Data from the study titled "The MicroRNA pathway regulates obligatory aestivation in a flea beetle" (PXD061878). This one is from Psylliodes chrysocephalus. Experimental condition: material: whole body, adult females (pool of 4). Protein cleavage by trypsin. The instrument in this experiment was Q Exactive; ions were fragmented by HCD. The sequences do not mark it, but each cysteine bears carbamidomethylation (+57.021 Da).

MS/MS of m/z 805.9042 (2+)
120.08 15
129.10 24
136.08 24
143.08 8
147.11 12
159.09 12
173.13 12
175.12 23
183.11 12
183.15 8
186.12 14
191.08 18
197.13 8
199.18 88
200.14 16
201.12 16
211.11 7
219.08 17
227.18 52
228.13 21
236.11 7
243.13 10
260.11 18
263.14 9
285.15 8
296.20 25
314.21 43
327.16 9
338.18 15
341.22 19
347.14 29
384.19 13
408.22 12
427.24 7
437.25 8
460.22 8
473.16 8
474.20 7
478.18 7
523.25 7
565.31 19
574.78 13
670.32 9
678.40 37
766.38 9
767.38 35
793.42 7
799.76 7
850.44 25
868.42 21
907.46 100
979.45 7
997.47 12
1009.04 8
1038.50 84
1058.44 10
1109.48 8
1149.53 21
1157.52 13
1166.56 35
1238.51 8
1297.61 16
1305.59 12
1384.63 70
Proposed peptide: IISMQMGGDLGAVYR, probability 99%
Modified residues: none
Calculated monoisotopic mass: 1609.7956 Da
Precursor mass error: -1.1 ppm
Share of listed intensity explained: 72%
Bonds covered: 12 of 14
Order not shown by the fragments: G11-A12
Ion assignments:
m/z 175.12: y1
m/z 338.18: y2
m/z 437.25: y3
m/z 565.31: y5
m/z 678.40: y6
m/z 793.42: y7
m/z 850.44: y8
m/z 907.46: y9
m/z 1038.50: y10
m/z 1166.56: y11
m/z 1297.61: y12
m/z 1384.63: y13
m/z 227.18: b2
m/z 314.21: b3
m/z 1149.53: y11-NH3
m/z 574.78: y11-H2O 2+
m/z 296.20: b3-H2O
m/z 427.24: b4-H2O
m/z 1157.52: b12-NH3
m/z 199.18: a2
m/z 173.13: int. IS-CO
m/z 183.11: int. IS-H2O
m/z 191.08: int. SM-CO
m/z 201.12: int. IS
m/z 219.08: int. SM
m/z 228.13: int. GAV
m/z 260.11: int. MQ
m/z 263.14: int. VY
m/z 341.22: int. LGAV
m/z 347.14: int. SMQ
m/z 460.22: int. ISMQ
m/z 478.18: int. SMQM
m/z 136.08: imm(Y)